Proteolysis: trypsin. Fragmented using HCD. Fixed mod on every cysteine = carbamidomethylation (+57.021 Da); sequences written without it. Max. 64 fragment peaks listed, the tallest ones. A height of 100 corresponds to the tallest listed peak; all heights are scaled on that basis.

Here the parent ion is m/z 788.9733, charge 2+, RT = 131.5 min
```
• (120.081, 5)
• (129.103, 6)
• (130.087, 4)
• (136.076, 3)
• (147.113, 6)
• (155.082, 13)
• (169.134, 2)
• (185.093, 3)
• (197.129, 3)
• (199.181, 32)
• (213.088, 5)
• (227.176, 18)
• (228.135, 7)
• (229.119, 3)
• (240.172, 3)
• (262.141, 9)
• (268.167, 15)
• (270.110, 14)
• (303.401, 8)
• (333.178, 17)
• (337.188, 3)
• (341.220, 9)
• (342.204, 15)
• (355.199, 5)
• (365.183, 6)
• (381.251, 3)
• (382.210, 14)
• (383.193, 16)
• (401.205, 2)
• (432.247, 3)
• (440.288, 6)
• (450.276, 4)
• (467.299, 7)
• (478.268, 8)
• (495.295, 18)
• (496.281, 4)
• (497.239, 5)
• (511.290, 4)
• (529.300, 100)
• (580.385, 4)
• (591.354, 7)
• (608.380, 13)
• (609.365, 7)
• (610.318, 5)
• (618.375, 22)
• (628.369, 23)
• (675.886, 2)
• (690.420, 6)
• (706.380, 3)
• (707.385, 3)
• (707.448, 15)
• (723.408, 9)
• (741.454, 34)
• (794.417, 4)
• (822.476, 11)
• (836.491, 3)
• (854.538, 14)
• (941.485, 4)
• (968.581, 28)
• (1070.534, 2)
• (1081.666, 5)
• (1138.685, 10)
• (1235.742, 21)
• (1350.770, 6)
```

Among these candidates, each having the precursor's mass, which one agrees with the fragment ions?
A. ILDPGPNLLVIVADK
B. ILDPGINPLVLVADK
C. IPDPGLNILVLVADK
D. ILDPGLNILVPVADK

D; ILDPGLNILVPVADK.

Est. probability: 0.99
Marked peaks: y1-H2O+ (129.103) | y1-NH3+ (130.087) | y1+ (147.113) | internal-PG (155.082) | internal-VP-CO (169.134) | internal-DP-CO (185.093) | internal-VP (197.129) | a2+ (199.181) | internal-DP (213.088) | b2+ (227.176) | internal-LN (228.135) | internal-LD (229.119) | y2+ (262.141) | internal-PGL (268.167) | internal-DPG (270.110) | y3+ (333.178) | internal-LNI (341.220) | b3+ (342.204) | internal-PGLN (382.210) | internal-LDPG (383.193) | y4+ (432.247) | internal-NILV (440.288) | b5-H2O+ (478.268) | internal-PGLNI (495.295) | b5+ (496.281) | y5-H2O+ (511.290) | y5+ (529.300) | b6-H2O+ (591.354) | internal-PGLNIL (608.380) | b6+ (609.365) | y12++ (618.375) | y6+ (628.369) | y13++ (675.886) | b7-NH3+ (706.380) | b7+ (723.408) | y7+ (741.454) | b8+ (836.491) | y8+ (854.538) | y9+ (968.581) | y10+ (1081.666) | y11+ (1138.685) | y12+ (1235.742) | y13+ (1350.770)